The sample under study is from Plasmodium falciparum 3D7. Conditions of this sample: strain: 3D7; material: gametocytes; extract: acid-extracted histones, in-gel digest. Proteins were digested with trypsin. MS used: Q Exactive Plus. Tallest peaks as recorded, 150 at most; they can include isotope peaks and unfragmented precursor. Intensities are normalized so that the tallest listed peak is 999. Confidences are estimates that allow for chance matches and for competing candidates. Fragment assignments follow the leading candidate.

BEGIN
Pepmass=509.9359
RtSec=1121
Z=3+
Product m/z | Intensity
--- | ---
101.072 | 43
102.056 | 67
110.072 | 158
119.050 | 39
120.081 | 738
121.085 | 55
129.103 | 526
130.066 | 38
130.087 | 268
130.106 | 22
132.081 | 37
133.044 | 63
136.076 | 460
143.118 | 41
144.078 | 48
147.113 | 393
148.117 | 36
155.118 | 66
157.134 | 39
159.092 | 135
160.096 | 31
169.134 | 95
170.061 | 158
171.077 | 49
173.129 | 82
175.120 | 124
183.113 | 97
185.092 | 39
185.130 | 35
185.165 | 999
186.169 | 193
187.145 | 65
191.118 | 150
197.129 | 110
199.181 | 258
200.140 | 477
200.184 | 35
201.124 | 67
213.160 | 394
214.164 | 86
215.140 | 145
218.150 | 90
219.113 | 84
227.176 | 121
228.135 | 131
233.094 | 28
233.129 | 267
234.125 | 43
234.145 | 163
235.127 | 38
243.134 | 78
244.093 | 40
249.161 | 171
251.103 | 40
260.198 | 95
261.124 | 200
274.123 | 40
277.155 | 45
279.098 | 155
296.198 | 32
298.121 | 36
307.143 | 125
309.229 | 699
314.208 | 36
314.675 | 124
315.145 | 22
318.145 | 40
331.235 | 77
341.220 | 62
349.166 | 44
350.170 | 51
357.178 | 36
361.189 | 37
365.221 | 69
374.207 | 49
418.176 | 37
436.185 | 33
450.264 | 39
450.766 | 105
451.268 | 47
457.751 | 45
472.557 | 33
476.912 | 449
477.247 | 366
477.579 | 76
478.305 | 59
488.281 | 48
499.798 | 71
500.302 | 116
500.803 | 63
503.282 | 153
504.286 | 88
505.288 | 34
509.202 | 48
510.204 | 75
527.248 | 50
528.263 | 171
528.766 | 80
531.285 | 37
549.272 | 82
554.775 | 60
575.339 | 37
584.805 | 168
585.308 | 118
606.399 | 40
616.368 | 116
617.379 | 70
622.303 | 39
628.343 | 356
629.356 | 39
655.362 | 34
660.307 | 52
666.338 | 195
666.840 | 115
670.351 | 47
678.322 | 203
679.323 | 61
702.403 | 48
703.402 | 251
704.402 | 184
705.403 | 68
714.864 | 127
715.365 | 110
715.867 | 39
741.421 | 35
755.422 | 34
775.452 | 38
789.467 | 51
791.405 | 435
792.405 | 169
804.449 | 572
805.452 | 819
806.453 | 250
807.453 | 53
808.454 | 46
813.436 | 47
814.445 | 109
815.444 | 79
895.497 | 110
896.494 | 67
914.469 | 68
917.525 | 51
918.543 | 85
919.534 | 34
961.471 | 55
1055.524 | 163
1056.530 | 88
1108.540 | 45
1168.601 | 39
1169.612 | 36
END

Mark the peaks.
| m/z | ion |
|---|---|
| 120.081 | Imm-F |
| 121.085 | Imm-F isotope |
| 129.103 | y1-H2O |
| 130.087 | y1-NH3 |
| 130.106 | y1-H2O isotope |
| 133.044 | Imm-C(cam) |
| 136.076 | Imm-Y |
| 147.113 | y1 |
| 148.117 | y1 isotope |
| 169.134 | a2 |
| 183.113 | y3 2+ |
| 197.129 | b2 |
| 200.140 | y2-H2O |
| 201.124 | y2-NH3 |
| 218.150 | y2 |
| 365.221 | y3 |
| 374.207 | internal PYI |
| 476.912 | y12 3+ |
| 477.247 | y12 3+ isotope |
| 477.579 | y12 3+ 2nd isotope |
| 478.305 | y4 |
| 504.286 | internal DKIF |
| 505.288 | internal DKIF isotope |
| 528.263 | y9 2+ |
| 528.766 | y9 2+ isotope |
| 584.805 | y10 2+ |
| 585.308 | y10 2+ isotope |
| 606.399 | y5 |
| 666.338 | y11 2+ |
| 666.840 | y11 2+ isotope |
| 714.864 | y12 2+ |
| 715.365 | y12 2+ isotope |
| 715.867 | y12 2+ 2nd isotope |
| 895.497 | y8 |
| 896.494 | y8 isotope |
| 1055.524 | y9 |
| 1056.530 | y9 isotope |
| 1168.601 | y10 |
| 1169.612 | y10 isotope |

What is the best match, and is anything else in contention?
VPYIC(+57.02)SSDKIFAK
Conf.: 99%
Could also be: nothing close